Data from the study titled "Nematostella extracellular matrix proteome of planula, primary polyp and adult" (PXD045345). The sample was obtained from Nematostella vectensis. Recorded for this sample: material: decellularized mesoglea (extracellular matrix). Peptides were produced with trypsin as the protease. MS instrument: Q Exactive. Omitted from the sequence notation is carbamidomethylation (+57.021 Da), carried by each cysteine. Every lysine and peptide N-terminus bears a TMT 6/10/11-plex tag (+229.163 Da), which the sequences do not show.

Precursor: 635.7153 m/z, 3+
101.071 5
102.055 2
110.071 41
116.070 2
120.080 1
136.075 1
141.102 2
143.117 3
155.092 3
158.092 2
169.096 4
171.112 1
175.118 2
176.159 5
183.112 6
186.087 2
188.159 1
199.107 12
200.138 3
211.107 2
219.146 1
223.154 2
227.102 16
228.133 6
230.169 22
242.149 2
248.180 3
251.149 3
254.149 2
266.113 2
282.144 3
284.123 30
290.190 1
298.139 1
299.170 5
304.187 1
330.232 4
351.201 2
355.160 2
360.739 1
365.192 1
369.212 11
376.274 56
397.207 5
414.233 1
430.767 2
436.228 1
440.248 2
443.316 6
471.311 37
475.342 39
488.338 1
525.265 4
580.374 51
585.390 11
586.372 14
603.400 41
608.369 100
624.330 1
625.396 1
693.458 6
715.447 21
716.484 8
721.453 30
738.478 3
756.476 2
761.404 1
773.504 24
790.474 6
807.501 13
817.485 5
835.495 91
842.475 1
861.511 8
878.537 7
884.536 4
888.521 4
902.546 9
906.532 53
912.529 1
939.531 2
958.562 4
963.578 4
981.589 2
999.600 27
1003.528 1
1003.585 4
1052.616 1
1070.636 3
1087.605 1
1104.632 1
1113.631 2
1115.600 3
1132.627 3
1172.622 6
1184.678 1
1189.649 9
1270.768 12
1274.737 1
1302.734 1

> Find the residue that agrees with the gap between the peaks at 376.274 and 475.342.
Observed difference: 99.068. Matching residue: valine (V). Residue mass: 99.068.

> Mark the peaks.
376.274  y1 +K
475.342  y2 +V
603.400  y3 +Q
716.484  y4 +I
773.504  y5 +G
902.546  y6 +E
999.600  y7 +P
1070.636  y8 +A
1184.678  y9 +N
471.311  b2 +QL
608.369  b3 +H
721.453  b4 +L
835.495  b5 +N
906.532  b6 +A
1003.585  b7 +P
1132.627  b8 +E
1189.649  b9 +G
1302.734  b10 +I
585.390  y3-18
586.372  y3-17
756.476  y5-17
884.536  y6-18
981.589  y7-18
1052.616  y8-18
817.485  b5-18
888.521  b6-18
1115.600  b8-17
1172.622  b9-17
330.232  a1
443.316  a2
580.374  a3
693.458  a4
807.501  a5
878.537  a6
1104.632  a8
1274.737  a10
141.102  internal AP-28
143.117  internal GI-28
158.092  internal NA-28
169.096  internal AP
171.112  internal GI
186.087  internal NA
199.107  internal PE-28
200.138  internal LN-28
223.154  internal LH-28
227.102  internal PE
228.133  internal LN
242.149  internal IQ
251.149  internal LH
266.113  internal PEG-18
284.123  internal PEG
298.139  internal APE
299.170  internal LNA
355.160  internal APEG
365.192  internal HLN
397.207  internal PEGI
436.228  internal HLNA
525.265  internal PEGIQ
624.330  internal PEGIQV
101.071  Q immonium
102.055  E immonium
110.071  H immonium
230.169  tag ion

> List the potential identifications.
QLHLNAPEGIQVK, 99%

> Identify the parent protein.
Gamma-sarcoglycan (NEMVEDRAFT_v1g246044, A7SLK0), residues 199 to 211.